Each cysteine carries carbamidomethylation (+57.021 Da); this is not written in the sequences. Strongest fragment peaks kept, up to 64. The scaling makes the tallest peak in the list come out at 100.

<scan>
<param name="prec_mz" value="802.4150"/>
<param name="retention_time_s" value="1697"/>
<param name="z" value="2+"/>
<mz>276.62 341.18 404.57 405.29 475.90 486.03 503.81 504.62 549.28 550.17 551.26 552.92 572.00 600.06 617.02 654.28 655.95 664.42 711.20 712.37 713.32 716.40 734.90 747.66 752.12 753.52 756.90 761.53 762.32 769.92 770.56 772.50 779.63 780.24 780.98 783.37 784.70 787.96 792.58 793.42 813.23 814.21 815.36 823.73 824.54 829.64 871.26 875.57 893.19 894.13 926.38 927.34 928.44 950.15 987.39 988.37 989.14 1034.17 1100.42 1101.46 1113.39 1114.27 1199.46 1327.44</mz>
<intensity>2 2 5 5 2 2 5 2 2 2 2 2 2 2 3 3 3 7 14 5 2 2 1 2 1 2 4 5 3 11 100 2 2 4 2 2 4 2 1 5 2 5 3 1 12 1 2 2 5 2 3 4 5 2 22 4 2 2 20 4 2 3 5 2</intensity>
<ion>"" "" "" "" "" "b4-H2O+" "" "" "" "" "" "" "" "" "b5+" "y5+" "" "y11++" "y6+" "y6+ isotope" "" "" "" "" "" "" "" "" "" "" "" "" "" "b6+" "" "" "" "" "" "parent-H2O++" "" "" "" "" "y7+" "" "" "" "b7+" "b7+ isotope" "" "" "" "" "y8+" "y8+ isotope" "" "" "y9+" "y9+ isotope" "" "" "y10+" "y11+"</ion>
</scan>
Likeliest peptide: M(ox)EQVLYLGSYTKR 0.99
Modified residues: oxidation on M1
Elemental formula: C71H114N18O22S
Calculated monoisotopic mass: 1602.8076 Da
Precursor error: +4.9 ppm
Share of listed intensity explained: 34%
Backbone bonds with an ion: 7 of 12
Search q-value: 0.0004
Residues whose order the peaks leave open: M1-E2, S9-R13

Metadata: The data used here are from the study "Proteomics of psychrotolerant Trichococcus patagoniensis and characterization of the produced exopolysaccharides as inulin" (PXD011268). The analysed material came from Trichococcus patagoniensis. Sample details: strain: DSM 18806T; material: cells; treatment: growth at 30 °C; extract: French press lysate, in-gel tryptic digest; fraction: gel slice c. The protease used was trypsin. The instrument in this experiment was LTQ Orbitrap; ions were fragmented by CID. Fragment tolerance: 0.5 m/z.